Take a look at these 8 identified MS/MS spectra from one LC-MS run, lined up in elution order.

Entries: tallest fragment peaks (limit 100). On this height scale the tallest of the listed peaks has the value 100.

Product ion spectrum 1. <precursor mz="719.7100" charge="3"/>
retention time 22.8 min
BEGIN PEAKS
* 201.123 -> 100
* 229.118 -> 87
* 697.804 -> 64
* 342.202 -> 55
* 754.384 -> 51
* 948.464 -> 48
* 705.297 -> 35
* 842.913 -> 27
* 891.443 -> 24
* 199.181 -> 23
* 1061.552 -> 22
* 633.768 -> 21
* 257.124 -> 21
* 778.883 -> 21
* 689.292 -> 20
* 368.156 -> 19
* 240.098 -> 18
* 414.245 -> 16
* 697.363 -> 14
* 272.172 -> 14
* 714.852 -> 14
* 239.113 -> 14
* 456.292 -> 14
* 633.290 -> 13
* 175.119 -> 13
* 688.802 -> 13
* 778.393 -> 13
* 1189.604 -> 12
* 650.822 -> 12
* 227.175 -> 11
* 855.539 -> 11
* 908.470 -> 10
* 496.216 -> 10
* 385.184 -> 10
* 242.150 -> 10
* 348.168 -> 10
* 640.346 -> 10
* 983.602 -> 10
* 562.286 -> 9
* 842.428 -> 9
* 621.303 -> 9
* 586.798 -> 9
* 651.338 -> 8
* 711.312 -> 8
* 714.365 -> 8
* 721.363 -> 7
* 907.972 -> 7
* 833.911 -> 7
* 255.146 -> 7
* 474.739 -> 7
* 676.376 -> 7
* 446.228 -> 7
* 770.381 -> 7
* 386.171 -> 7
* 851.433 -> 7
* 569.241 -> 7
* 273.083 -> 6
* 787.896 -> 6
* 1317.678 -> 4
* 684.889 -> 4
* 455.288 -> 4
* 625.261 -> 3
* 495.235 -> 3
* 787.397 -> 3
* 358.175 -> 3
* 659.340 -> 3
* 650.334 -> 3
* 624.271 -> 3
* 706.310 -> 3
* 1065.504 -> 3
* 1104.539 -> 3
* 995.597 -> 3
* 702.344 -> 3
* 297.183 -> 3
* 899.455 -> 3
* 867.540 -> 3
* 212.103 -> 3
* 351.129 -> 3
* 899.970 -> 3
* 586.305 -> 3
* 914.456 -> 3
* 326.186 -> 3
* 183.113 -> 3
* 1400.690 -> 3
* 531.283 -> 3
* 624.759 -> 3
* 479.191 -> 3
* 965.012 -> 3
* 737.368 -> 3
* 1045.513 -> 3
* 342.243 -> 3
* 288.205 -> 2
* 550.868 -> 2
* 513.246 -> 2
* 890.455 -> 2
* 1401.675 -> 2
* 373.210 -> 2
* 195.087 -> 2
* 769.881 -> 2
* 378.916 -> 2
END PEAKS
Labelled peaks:
y_1 +R 175.119
y_2 +P 272.172
y_4 +AA 414.245
y_6 +PE 640.346
y_7 +G 697.363
y_8 +G 754.384
y_9 +H 891.443
y_9^2 446.228
y_10 +G 948.464
y_10^2 474.739
y_11 +L 1061.552
y_11^2 531.283
y_12 +Q 1189.604
y_13 +Q 1317.678
y_13^2 659.340
y_15^2 +QQ 787.397
y_16^2 +Q 851.433
y_17^2 +L 907.972
b_2 +DI 229.118
b_3 +L 342.202
b_4 +L 455.288
y_2-NH3 255.146
y_3-NH3 326.186
y_8-NH3 737.368
y_12-H2O^2 586.305
y_12-NH3^2 586.798
y_13-H2O^2 650.334
y_13-NH3^2 650.822
y_14-H2O^2 714.365
y_14-NH3^2 714.852
y_15-H2O^2 778.393
y_15-NH3^2 778.883
y_16-H2O^2 842.428
y_16-NH3^2 842.913
y_17-NH3^2 899.455
a_2 201.123
GH internal 195.087
IL-CO internal 199.181
GGP internal 212.103
IL internal 227.175
LQ internal 242.150
QQ internal 257.124
QQQ internal 385.184
QQQQ internal 513.246
y_15^2 isotope 787.896
y_17^2 isotope 908.470
Peptide call: DILLQQQQQLGHGGPEAAPR picked at isotope +1 - good

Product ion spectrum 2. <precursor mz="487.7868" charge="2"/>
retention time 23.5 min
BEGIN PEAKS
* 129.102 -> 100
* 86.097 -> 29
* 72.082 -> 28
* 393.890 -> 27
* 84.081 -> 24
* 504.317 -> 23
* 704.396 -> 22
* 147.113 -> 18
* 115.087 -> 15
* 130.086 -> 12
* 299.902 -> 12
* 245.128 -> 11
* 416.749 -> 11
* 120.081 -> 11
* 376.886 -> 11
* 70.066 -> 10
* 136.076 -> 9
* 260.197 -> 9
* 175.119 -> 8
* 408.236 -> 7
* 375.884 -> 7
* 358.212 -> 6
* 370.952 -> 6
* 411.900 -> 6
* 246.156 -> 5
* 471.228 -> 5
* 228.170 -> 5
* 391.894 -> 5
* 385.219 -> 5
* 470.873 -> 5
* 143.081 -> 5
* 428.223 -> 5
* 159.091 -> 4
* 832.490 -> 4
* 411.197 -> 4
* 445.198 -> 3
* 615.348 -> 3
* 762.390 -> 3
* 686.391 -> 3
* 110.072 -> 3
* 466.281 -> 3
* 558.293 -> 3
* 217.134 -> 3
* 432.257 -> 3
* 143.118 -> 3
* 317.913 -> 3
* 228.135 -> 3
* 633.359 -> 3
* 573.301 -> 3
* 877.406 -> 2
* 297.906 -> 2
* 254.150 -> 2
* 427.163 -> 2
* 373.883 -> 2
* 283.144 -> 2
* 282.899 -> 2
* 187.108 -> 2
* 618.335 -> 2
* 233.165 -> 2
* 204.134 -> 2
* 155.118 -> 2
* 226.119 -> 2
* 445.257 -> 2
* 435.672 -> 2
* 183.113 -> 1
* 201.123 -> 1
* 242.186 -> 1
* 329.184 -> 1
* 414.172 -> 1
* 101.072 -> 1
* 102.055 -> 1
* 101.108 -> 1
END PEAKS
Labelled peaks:
y_1 +K 147.113
y_2 +I 260.197
y_4 +PF 504.317
y_5 +E 633.359
y_6 +A 704.396
y_7 +K 832.490
y_7^2 416.749
b_1 +[Carbamyl]-V 143.081
y_1-H2O 129.102
y_1-NH3 130.086
y_2-H2O 242.186
y_5-H2O 615.348
y_6-H2O 686.391
y_7-NH3^2 408.236
b_2-NH3 254.150
a_1 115.087
KAE internal 329.184
PFI internal 358.212
imm(P) 70.066
imm(V) 72.082
imm(K-NH3) 84.081
imm(L/I) 86.097
imm(K) 101.108
imm(E) 102.055
imm(F) 120.081
Peptide call: [Carbamyl]-VKAEPFIK - firm

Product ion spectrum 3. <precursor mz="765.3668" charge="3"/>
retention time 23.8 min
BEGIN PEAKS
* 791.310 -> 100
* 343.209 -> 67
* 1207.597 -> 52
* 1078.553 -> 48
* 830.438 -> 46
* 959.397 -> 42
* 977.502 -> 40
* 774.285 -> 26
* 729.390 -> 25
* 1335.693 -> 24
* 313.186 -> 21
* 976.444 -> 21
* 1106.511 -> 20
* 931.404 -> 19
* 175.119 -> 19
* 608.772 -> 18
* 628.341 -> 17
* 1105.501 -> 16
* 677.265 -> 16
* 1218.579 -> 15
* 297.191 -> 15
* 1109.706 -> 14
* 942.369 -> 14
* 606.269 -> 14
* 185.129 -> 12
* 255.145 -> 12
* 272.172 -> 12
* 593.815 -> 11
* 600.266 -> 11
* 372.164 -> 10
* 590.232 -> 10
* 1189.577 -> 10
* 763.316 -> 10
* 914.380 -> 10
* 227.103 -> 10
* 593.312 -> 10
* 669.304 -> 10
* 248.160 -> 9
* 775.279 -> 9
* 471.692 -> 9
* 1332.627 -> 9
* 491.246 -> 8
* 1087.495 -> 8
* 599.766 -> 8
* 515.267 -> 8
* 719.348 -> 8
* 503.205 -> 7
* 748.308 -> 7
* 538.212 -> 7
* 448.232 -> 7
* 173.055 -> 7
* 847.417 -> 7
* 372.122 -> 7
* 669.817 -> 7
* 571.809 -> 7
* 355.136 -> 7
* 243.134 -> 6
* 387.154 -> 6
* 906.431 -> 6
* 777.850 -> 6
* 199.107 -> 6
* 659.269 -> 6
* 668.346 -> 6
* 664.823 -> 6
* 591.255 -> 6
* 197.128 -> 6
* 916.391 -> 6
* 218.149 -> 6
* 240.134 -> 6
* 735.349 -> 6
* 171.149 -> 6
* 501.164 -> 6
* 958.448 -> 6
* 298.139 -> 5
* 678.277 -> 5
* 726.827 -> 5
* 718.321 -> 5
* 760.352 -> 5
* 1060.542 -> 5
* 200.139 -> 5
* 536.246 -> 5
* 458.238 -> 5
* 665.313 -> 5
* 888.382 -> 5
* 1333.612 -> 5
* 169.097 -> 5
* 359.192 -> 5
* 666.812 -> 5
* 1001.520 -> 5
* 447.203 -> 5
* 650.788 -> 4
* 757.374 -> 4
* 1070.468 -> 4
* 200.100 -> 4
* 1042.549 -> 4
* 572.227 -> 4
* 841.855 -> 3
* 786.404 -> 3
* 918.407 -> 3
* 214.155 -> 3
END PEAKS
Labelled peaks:
y_1 +R 175.119
y_2 +P 272.172
y_3 +A 343.209
y_4 +D 458.238
y_6 +GL 628.341
y_7 +T 729.390
y_8 +T 830.438
y_9 +F 977.502
y_10 +T 1078.553
y_11 +E 1207.597
y_12 +K 1335.693
y_12^2 668.346
b_3 +[Carbamyl]-RGD 372.164
b_4 +M 503.205
b_5 +S 590.232
b_6 +S 677.265
b_7 +N 791.310
b_9 +PA 959.397
b_10 +K 1087.495
b_11^2 +E 608.772
b_18^2 976.444
y_2-NH3 255.145
y_10-H2O 1060.542
y_11-H2O 1189.577
b_3-NH3 355.136
b_5-H2O 572.227
b_7-NH3 774.285
b_7-H2O^2 387.154
b_9-NH3 942.369
b_9-NH3^2 471.692
b_10-NH3 1070.468
b_11-H2O^2 599.766
b_11-NH3^2 600.266
b_12-NH3^2 650.788
a_7 763.316
a_9 931.404
PA internal 169.097
GD internal 173.055
AK internal 200.139
PAK internal 297.191
KET internal 359.192
Peptide call: [Carbamyl]-RGDMSSNPAKETFTTGLDAPR - firm

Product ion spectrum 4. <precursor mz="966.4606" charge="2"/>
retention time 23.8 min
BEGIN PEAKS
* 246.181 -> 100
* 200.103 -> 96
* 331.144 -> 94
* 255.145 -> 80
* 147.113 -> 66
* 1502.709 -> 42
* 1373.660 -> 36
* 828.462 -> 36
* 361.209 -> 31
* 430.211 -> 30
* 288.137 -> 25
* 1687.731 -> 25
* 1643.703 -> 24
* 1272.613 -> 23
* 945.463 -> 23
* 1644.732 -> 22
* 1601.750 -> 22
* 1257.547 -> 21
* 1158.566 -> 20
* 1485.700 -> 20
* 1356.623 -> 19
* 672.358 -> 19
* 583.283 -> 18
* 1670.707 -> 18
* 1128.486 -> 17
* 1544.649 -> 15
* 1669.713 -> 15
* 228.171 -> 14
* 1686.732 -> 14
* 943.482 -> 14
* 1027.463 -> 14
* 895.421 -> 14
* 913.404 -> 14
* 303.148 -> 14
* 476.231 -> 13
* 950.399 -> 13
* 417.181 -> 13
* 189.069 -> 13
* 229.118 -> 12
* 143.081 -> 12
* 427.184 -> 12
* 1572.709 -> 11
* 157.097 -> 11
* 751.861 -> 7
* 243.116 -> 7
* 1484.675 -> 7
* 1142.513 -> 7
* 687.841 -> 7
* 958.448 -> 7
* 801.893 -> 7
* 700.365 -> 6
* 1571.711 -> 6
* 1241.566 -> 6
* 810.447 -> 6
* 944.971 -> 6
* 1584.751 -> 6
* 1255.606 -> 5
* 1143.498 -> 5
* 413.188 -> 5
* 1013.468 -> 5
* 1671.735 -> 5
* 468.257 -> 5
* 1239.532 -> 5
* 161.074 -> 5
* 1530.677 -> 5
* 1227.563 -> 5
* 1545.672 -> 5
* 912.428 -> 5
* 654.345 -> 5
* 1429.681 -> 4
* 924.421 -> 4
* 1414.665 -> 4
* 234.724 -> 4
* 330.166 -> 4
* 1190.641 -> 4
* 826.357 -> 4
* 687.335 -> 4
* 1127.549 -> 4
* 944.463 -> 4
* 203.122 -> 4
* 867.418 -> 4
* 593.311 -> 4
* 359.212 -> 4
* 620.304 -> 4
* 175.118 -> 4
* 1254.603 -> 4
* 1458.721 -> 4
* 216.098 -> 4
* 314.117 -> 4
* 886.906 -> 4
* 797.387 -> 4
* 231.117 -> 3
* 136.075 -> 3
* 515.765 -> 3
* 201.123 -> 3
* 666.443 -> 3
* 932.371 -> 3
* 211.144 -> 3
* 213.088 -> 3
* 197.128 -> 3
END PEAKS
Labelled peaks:
y_1 +K 147.113
y_2 +V 246.181
y_3 +D 361.209
y_4 +D 476.231
y_6 +PV 672.358
y_7 +R 828.462
y_8 +D 943.482
y_10 +SQ 1158.566
y_11 +N 1272.613
y_12 +T 1373.660
y_12^2 687.335
y_13 +E 1502.709
y_13^2 751.861
y_16^2 +GMV 895.421
b_1 +[Carbamyl]-V 143.081
b_2 +G 200.103
b_3 +M 331.144
b_4 +V 430.211
b_14 1571.711
b_15 +D 1686.732
y_2-H2O 228.171
y_6-H2O 654.345
y_7-H2O 810.447
y_11-H2O 1254.603
y_11-NH3 1255.606
y_12-NH3 1356.623
y_14-NH3 1584.751
y_16-NH3^2 886.906
b_15-NH3 1669.713
a_3 303.148
GM-CO internal 161.074
GM internal 189.069
PV internal 197.128
VE-CO internal 201.123
MV-CO internal 203.122
TN internal 216.098
VE internal 229.118
MV internal 231.117
GMV internal 288.137
VET internal 330.166
GMVE internal 417.181
PVDD internal 427.184
DRPV internal 468.257
y_12^2 isotope 687.841
b_14 isotope 1572.709
b_15-NH3 isotope 1670.707
b_15 isotope 1687.731
Peptide call: [Carbamyl]-VGMVETNSQDRPVDDVK - firm

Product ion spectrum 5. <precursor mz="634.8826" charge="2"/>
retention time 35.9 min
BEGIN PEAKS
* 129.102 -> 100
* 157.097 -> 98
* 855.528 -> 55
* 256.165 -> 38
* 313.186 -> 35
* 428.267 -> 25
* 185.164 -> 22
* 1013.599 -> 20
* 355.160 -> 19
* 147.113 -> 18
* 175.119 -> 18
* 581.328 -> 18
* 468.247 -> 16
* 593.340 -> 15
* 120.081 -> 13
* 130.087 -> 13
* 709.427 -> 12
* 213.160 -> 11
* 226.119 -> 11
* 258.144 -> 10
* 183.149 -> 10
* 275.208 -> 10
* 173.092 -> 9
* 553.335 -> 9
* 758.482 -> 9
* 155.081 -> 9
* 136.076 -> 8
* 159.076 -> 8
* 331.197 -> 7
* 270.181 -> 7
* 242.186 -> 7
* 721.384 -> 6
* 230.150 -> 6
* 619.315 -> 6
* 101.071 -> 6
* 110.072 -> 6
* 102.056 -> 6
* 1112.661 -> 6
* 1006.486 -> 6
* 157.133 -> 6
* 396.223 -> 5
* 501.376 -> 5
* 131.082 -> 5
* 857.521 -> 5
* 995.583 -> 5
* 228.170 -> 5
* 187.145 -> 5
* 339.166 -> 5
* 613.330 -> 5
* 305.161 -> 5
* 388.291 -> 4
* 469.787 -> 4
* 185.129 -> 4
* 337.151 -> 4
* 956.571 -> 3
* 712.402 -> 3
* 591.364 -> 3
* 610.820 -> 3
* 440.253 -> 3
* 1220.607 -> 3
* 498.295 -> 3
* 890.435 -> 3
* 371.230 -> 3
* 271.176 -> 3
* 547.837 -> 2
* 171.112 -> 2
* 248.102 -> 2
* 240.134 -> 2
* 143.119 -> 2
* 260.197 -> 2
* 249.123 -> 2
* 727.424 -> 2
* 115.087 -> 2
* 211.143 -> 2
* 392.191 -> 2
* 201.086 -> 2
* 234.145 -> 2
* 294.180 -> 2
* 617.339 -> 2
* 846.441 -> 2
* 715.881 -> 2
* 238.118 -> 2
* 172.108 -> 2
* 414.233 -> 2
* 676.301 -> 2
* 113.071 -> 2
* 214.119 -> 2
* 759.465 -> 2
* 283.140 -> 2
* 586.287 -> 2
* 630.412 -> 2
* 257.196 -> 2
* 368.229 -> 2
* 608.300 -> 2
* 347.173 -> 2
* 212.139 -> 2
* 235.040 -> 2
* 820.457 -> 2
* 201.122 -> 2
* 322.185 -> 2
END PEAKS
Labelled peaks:
y_1 +K 147.113
y_2 +K 275.208
y_3 +L 388.291
y_4 +L 501.376
y_5 +E 630.412
y_7 +GA 758.482
y_8 +P 855.528
y_8^2 428.267
y_9 +T 956.571
y_10 +G 1013.599
y_11 +V 1112.661
b_1 +[Carbamyl]-L 157.097
b_2 +V 256.165
b_3 +G 313.186
b_4 +T 414.233
y_1-NH3 130.087
y_2-H2O 257.196
y_7-NH3^2 371.230
y_9-H2O^2 469.787
y_10-H2O 995.583
y_10-H2O^2 498.295
y_11-H2O^2 547.837
b_4-H2O 396.223
a_1 129.102
a_2 228.170
GT-CO internal 131.082
PG internal 155.081
GT internal 159.076
AE-CO internal 173.092
AE internal 201.086
PGA internal 226.119
VGT-H2O internal 240.134
LK internal 242.186
VGT internal 258.144
PGAE internal 355.160
PGAEL internal 468.247
PGAELL internal 581.328
imm(E) 102.056
Peptide call: [Carbamyl]-LVGTPGAELLKK - firm

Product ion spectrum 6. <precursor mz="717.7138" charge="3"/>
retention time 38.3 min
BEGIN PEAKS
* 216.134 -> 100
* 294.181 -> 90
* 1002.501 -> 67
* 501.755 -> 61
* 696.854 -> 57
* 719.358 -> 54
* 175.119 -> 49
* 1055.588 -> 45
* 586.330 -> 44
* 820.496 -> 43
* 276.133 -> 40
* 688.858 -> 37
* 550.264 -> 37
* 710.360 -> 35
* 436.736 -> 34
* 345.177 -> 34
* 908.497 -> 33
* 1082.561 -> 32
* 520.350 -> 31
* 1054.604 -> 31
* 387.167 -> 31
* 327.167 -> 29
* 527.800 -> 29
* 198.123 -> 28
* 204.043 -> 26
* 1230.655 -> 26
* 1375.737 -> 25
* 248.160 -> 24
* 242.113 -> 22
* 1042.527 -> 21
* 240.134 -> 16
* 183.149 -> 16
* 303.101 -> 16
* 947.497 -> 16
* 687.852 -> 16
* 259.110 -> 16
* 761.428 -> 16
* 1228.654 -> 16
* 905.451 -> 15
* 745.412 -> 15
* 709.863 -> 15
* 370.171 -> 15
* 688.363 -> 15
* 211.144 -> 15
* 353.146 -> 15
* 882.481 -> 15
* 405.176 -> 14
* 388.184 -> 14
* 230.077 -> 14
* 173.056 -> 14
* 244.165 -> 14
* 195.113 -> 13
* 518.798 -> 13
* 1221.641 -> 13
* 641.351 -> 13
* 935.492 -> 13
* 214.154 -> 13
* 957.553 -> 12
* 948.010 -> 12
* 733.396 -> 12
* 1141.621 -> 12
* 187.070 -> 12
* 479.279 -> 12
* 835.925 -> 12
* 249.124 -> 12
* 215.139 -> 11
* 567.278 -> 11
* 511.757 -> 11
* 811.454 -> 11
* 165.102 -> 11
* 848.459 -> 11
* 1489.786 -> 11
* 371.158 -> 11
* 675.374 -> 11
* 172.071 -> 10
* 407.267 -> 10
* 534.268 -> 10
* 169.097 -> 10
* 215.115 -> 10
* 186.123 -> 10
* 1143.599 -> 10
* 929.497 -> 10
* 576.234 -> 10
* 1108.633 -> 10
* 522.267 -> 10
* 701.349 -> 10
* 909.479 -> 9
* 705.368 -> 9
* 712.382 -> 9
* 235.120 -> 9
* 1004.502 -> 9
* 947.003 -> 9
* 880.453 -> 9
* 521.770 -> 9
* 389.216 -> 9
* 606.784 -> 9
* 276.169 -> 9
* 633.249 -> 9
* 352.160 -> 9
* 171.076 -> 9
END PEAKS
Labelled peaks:
y_2 +FK 294.181
y_3 +L 407.267
y_4 +L 520.350
y_7 +GKD 820.496
y_8 +H 957.553
y_8^2 479.279
y_9 +P 1054.604
y_9^2 527.800
y_10 +S 1141.621
y_11 +S 1228.654
y_12 +F 1375.737
y_12^2 688.363
y_15^2 +FQL 882.481
y_16^2 +E 947.003
b_3 +[Carbamyl]-SKE 388.184
y_2-H2O 276.169
y_9-H2O^2 518.798
b_2-NH3 242.113
b_3-H2O 370.171
b_3-NH3 371.158
b_7-H2O 905.451
EFQ-H2O internal 387.167
FQL internal 389.216
EFQ internal 405.176
y_16^2 isotope 947.497
Peptide call: [Carbamyl]-SKEFQLFSSPHGKDLLFK - firm

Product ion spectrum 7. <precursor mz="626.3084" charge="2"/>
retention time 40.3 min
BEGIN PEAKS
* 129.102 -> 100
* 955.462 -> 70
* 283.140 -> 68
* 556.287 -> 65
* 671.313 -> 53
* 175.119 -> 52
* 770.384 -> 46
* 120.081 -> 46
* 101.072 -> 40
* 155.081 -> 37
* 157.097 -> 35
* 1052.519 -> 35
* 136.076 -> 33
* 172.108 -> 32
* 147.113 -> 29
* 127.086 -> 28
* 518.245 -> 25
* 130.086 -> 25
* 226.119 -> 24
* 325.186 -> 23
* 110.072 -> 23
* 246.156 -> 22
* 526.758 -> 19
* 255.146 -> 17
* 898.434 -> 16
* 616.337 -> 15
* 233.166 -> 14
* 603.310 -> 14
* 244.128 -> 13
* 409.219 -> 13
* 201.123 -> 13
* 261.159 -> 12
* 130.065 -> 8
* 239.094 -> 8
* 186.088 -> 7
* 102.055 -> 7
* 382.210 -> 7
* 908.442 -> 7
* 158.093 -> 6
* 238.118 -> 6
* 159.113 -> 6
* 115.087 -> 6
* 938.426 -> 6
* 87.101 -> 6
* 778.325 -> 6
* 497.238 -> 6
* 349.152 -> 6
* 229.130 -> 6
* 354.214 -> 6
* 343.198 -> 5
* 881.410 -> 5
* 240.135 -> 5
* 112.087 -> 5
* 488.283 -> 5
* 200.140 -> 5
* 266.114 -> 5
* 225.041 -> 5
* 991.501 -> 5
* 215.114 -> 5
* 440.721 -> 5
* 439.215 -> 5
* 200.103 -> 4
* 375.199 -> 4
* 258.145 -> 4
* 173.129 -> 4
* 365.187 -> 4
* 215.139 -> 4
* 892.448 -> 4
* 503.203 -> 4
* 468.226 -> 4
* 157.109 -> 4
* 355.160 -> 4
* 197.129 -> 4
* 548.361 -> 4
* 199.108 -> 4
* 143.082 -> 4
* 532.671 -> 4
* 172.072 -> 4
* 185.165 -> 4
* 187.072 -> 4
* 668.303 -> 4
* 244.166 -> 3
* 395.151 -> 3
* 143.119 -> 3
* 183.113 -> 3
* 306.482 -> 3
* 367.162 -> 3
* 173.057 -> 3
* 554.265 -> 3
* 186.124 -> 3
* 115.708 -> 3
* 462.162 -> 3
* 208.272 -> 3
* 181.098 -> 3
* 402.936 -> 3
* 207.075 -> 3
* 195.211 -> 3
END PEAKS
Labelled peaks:
y_1 +R 175.119
y_2 +A 246.156
y_3 +Y 409.219
y_4 +F 556.287
y_5 +D 671.313
y_6 +V 770.384
y_7 +Q 898.434
y_8 +G 955.462
y_9 +P 1052.519
y_9^2 526.758
b_2 +[Carbamyl]-GV 200.103
y_1-H2O 157.109
y_1-NH3 158.093
y_2-NH3 229.130
y_7-NH3 881.410
y_7-H2O^2 440.721
y_9-NH3^2 518.245
a_2 172.108
PG-CO internal 127.086
PG internal 155.081
GQ internal 186.088
VP internal 197.129
PGQ internal 283.140
VPGQ internal 382.210
PGQVD internal 497.238
imm(Q) 101.072
imm(R-NH3) 112.087
imm(F) 120.081
imm(Y) 136.076
Peptide call: [Carbamyl]-GVPGQVDFYAR - firm

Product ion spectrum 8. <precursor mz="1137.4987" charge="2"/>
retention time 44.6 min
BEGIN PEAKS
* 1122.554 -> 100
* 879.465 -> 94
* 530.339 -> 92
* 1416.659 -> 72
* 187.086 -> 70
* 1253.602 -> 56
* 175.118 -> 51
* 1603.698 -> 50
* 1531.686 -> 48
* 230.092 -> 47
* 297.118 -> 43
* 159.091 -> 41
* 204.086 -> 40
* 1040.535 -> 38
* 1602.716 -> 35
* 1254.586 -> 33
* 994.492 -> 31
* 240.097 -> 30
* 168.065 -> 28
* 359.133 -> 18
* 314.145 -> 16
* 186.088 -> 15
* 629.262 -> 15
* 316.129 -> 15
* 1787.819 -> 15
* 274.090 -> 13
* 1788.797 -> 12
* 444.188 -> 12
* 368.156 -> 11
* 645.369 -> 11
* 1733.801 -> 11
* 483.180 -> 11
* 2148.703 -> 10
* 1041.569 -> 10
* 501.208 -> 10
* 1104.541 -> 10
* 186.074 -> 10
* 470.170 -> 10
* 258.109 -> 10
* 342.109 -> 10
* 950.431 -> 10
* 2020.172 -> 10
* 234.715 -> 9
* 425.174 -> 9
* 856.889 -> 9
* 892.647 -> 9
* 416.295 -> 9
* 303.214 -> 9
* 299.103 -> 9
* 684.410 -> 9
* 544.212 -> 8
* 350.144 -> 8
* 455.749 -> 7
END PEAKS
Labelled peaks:
y_1 +R 175.118
y_2 +K 303.214
y_3 +I 416.295
y_4 +N 530.339
y_5 +D 645.369
y_7 +SF 879.465
y_8 +D 994.492
y_10 +GA 1122.554
y_11 +M 1253.602
y_12 +Y 1416.659
y_13 +D 1531.686
y_14 +A 1602.716
y_16 +GQ 1787.819
b_1 +[Carbamyl]-W 230.092
b_2 +E 359.133
b_4 +QG 544.212
y_10-H2O 1104.541
y_15-H2O^2 856.889
b_3-NH3 470.170
QG internal 186.088
EQ-H2O internal 240.097
EQ internal 258.109
QGQ internal 314.145
imm(W) 159.091
Peptide call: [Carbamyl]-WEQGQADYMGADSFDNIKR - firm

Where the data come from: Organism(s): Homo sapiens. Pilot study comparing proteomics quantification strategies (label-free, tandem mass tag labelling and data-independent acquisition) on lung squamous cell carcinomas and adjacent lung tissues. This dataset is the label-free arm: four tumour and four adjacent non-tumour tissue samples, each split into 12 basic reversed-phase fractions and injected in duplicate. Recorded for this sample: material: lung tissue; clinical group: lung squamous cell carcinoma tumor; method: label-free LC-MS/MS, Q Exactive, basic reversed-phase fractionation; fraction: bRPLC fraction 12. Proteins were subjected to digestion with trypsin. The experiment used HCD for fragmentation.